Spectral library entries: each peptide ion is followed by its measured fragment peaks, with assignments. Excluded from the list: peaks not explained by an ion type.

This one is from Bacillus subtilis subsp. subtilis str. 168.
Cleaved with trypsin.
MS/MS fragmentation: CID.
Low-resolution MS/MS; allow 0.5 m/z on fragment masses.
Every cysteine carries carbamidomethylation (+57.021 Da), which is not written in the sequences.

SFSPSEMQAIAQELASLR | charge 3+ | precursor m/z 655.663
322.08 19 b3
375.24 84 y3
446.36 81 y4
539.93 19 b10(2+)
559.36 71 y5
566.37 20 b11-H2O(2+)
600.48 21 y11(2+)
635.34 24 b6
688.50 33 y6
695.15 30 b13-H2O(2+)
704.05 42 b13(2+)
760.46 53 b14(2+)
766.38 18 b7
796.13 75 b15(2+)
816.57 54 y7
822.65 90 y15(2+)
857.23 17 y16-H2O(2+)
866.27 100 y16(2+)
887.55 52 y8
894.48 21 b8
965.53 20 b9
1078.69 33 b10
Match confidence: almost certain

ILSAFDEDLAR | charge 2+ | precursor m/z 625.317
199.08 10 a2
227.13 12 b2
367.26 8 b4-H2O
433.27 7 y7(2+)
503.40 17 y9-H2O(2+)
512.26 9 y9(2+)
532.30 6 b5
603.43 10 y5
616.23 62 precursor-H2O(2+)
718.37 32 y6
719.36 8 y6+i
865.42 49 y7
866.44 11 y7+i
936.52 19 y8
937.52 6 y8+i
1023.56 100 y9
1024.53 27 y9+i
Match confidence: highly likely

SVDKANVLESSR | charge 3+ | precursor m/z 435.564
159.16 7 a2
187.09 7 b2
262.11 2 y2
296.20 9 y5(2+)
349.18 15 y3
357.79 9 b7(2+)
414.37 26 b8(2+)
460.29 4 y4-H2O
478.28 68 y4
479.30 7 y4+i
551.04 8 y10-H2O(2+)
559.95 100 y10(2+)
591.30 10 y5
592.33 2 y5+i
714.40 31 b7
715.44 8 b7+i
Match confidence: almost certain

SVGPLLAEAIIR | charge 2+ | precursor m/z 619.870
288.16 4 y2
401.34 6 y3
436.24 5 b5-H2O
472.34 9 y4
498.39 32 y9(2+)
526.88 100 y10(2+)
549.30 16 b6-H2O
567.34 18 b6
601.44 25 y5
602.48 6 y5+i
610.90 15 precursor-H2O(2+)
672.46 67 y6
673.43 8 y6+i
785.54 23 y7
838.61 4 b9
933.66 5 b10-H2O
995.70 6 y9
1052.74 25 y10
1053.68 5 y10+i
Match confidence: almost certain